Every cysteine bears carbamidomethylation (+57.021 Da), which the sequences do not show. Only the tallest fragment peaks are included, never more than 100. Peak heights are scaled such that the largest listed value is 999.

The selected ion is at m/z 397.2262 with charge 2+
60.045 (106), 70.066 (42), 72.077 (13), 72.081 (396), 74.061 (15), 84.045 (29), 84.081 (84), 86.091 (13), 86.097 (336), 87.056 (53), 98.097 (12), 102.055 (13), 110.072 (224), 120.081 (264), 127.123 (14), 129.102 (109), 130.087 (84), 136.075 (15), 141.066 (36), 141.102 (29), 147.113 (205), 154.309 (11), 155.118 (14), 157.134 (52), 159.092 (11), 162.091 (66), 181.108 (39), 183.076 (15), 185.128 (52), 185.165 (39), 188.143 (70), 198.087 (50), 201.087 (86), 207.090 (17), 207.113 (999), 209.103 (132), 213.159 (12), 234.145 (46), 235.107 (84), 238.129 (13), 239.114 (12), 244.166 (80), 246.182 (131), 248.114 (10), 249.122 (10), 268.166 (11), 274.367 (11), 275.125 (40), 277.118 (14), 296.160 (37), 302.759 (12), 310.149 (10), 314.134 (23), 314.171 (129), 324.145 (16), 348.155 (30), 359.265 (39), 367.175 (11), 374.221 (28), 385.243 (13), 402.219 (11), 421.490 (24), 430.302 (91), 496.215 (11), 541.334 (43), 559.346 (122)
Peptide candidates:
* SFEALVK (very strong)
Modifications: none; Theoretical neutral mass: 792.4382 Da; Mass error: -0.4 ppm; Bonds covered: 5 of 6; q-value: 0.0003; Protein: Large ribosomal subunit protein bL20m (mRpL20, Q9VU36); Taxon: Drosophila melanogaster; Observed mass: 792.438 Da; Order not fixed by the main ion series: S1-F2
Annotated peaks:
- 60.045: a1
- 72.081: immonium V
- 84.045: immonium E-H2O
- 84.081: immonium K-NH3
- 86.097: immonium L/I
- 102.055: immonium E
- 120.081: immonium F
- 129.102: y1-H2O
- 130.087: y1-NH3
- 147.113: y1
- 157.134: AL-CO internal
- 183.076: EA-H2O internal
- 185.128: AL internal
- 185.165: LV-CO internal
- 201.087: EA internal
- 207.113: a2
- 213.159: LV internal
- 235.107: b2
- 246.182: y2
- 249.122: FE-CO internal
- 277.118: FE internal
- 296.160: EAL-H2O internal
- 314.171: EAL internal
- 348.155: FEA internal
- 359.265: y3
- 430.302: y4
- 541.334: y5-H2O
- 559.346: y5

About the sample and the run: Biological source: Drosophila melanogaster. Proteolysis was carried out with trypsin. Fragment spectra were generated by HCD and measured on Q Exactive HF.